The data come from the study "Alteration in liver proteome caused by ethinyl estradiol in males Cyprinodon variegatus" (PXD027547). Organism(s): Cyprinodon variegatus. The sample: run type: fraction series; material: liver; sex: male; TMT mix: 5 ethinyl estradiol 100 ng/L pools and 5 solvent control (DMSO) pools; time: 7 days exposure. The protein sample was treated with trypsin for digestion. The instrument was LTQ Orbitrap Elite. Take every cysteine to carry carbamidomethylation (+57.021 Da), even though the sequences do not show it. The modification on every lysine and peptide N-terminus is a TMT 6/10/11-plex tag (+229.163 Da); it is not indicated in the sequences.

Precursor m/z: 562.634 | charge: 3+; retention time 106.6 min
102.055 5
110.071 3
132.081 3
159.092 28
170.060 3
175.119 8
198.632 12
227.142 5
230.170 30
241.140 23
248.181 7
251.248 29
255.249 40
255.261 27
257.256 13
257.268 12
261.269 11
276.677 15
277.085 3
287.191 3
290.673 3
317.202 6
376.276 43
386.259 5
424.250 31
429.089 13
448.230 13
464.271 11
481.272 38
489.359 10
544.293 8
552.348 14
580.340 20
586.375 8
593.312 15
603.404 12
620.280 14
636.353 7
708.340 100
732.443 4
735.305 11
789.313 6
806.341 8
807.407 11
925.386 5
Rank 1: SFEDVM[Oxidation]ENIK (confident)
Formula: C68[13C]8H122N14[15N]2O24S | Backbone bonds with an ion: 9 of 9 | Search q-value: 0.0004 | Neutral mass: 1684.880 Da
Fragment ions: 102.055 is Imm-E; 230.170 is intact tag; 317.202 is b1; 376.276 is y1; 464.271 is b2; 489.359 is y2; 586.375 is y3-NH3; 593.312 is b3; 603.404 is y3; 708.340 is b4; 732.443 is y4; 807.407 is b5